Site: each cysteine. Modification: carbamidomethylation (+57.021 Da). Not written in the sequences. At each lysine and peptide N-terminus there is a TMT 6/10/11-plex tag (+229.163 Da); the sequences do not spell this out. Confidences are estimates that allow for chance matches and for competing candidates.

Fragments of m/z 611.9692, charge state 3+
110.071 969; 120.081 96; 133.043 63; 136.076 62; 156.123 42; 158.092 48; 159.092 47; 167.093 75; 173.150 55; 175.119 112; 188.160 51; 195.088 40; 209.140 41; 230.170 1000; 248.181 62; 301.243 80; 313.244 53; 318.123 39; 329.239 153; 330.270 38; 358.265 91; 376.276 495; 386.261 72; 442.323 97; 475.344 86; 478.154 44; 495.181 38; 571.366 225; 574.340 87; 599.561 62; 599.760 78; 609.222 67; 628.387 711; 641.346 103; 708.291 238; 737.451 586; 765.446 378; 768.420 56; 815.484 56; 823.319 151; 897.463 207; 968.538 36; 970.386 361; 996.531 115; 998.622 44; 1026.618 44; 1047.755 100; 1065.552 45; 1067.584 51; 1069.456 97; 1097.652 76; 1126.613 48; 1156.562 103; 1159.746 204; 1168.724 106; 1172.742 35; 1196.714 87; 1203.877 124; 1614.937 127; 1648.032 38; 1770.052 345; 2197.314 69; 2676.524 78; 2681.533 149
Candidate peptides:
1) VLEGHVFDVNCCR (confidence 0.99)
Chemical formula: C75[13C]4H125N22[15N]O23S2; Monoisotopic mass: 1832.8865 Da; Share of listed intensity explained: 60%; Protein: Proteasomal ATPase-associated factor 1 (PAAF1, Q9BRP4); Protein positions: 129-141; Organism: Homo sapiens; Precursor neutral mass: 1832.886 Da
Marked peaks: y1+ at 175.12 | y3+ at 495.18 | y4+ at 609.22 | y5+ at 708.29 | y6+ at 823.32 | y7+ at 970.39 | y8+ at 1069.46 | b1+ at 329.24 | b2+ at 442.32 | b3+ at 571.37 | b4+ at 628.39 | b5+ at 765.45 | b8+ at 1126.61 | y1-NH3+ at 158.09 | y2-NH3+ at 318.12 | y3-NH3+ at 478.15 | a1+ at 301.24 | a5+ at 737.45 | internal GH-CO at 167.09 | internal GH at 195.09 | imm(H) at 110.07 | imm(F) at 120.08 | imm(C(cam)) at 133.04 | whole tag at 230.17

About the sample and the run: Sample species: Homo sapiens. Experimental condition: material: esophageal biopsy; multiplexed: Barrett's esophagus, paired adjacent normal and non-Barrett's control biopsies. Proteins were digested with trypsin. Source instrument: Q Exactive HF-X. Multiply charged fragments may be listed at their singly charged m/z, since the data were charge-deconvoluted.